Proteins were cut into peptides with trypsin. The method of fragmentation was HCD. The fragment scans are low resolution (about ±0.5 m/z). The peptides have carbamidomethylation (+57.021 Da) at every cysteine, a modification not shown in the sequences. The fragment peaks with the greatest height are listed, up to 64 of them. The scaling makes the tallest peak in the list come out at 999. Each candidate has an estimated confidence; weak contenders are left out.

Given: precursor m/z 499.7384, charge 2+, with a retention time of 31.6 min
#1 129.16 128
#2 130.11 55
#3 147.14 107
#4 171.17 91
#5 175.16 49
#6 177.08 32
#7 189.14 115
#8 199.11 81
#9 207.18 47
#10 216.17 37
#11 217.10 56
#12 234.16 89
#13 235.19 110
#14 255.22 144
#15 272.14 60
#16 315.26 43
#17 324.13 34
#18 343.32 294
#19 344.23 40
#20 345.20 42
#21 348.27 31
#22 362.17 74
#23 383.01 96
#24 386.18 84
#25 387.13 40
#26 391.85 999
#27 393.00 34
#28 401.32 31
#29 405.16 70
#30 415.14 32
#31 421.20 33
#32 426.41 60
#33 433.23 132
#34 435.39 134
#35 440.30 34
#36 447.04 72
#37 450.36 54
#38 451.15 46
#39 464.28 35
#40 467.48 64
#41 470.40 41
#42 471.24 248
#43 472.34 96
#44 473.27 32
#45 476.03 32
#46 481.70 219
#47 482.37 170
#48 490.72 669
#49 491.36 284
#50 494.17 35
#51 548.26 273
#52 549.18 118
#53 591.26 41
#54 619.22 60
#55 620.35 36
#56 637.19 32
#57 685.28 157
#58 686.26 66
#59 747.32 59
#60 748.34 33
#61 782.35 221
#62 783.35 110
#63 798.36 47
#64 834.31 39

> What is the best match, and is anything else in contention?
ESPHWQSK, secure

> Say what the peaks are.
147.14 is y1 | 234.16 is y2 | 362.17 is y3 | 548.26 is y4 | 685.28 is y5 | 343.32 is y5 2+ | 782.35 is y6 | 391.85 is y6 2+ | 435.39 is y7 2+ | 637.19 is b5 | 129.16 is y1-H2O | 216.17 is y2-H2O | 345.20 is y3-NH3 | 199.11 is b2-H2O | 433.23 is b4-H2O | 619.22 is b5-H2O | 747.32 is b6-H2O | 834.31 is b7-H2O | 189.14 is a2 | 490.72 is precursor-H2O 2+ | 549.18 is y4 M+1 | 686.26 is y5 M+1 | 783.35 is y6 M+1